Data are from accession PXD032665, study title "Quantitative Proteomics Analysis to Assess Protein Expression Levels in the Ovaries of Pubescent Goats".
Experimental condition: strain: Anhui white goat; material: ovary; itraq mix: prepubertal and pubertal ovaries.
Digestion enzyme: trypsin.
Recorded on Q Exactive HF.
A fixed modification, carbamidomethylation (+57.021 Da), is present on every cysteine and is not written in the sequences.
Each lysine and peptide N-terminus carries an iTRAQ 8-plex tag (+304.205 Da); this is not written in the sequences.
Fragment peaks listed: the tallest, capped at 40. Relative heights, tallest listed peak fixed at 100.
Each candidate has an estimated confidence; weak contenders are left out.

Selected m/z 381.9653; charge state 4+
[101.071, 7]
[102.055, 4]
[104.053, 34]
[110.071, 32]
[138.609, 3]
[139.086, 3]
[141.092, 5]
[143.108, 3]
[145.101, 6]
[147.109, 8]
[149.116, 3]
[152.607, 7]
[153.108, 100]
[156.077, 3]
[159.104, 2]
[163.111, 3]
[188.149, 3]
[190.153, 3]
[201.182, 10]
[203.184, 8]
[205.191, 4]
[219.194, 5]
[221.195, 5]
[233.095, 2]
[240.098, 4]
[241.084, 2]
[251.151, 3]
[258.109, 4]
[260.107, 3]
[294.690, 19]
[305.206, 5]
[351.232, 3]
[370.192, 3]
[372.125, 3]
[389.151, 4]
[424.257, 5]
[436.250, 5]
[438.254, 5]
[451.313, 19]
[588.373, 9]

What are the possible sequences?
MQEMLHK (95%)

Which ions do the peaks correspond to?
imm. M	104.05
imm. H	110.07
y1	451.31
y2 2+	294.69
y2	588.37
imm. Q	101.07
b1	436.25
imm. E	102.06
y3 2+	351.23

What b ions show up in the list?
b1.